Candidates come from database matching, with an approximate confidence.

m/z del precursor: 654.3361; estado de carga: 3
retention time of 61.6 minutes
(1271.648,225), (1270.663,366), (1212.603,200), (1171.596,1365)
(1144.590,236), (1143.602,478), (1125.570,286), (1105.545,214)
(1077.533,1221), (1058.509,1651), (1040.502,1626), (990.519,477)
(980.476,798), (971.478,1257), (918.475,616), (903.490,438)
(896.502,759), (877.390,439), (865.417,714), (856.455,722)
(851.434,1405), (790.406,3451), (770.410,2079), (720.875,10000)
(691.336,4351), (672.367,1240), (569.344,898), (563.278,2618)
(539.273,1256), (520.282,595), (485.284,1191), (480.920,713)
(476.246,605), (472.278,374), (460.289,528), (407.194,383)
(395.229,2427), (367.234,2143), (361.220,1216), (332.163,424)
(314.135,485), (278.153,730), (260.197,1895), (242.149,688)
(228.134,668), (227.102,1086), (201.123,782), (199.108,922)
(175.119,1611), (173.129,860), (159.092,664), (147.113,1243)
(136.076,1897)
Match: DRLALSEADSLVQSDVSR (0.99)
Modifications: none
Elemental formula: C80H137N25O32
Calculated mass: 1959.9861 Da
Mass error: +0.2 ppm
Matched intensity: 36%
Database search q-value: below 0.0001
Taxon: Mus musculus
Stretches of unproven order: D1-L5, S6-A8, V16-S17
Peak identities:
y1	175.119
y3	361.220
y4	476.246
y5	563.278
b5	569.344
y6	691.336
y7	790.406
b8	856.455
y8	903.490
b9	971.478
y9	990.519
b10-H2O	1040.502
b10	1058.509
y10	1105.545
a11	1143.602
b11	1171.596
b12	1270.663

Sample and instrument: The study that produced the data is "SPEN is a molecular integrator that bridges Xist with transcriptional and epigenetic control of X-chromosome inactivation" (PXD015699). This one is from Mus musculus. The study asks how the Xist-binding protein SPEN mediates gene silencing during X-chromosome loss of activity in mouse embryos and embryonic stem cells. Proteomics after GFP-trap pull-down from nuclear extracts was used to identify protein partners of SPEN's SPOC domain. Conditions of this sample: material: nuclear extract; extract: GFP-trap immunoprecipitate. Enzyme used for proteolysis: trypsin. The instrument in this experiment was Q Exactive HF-X; ions were fragmented by HCD.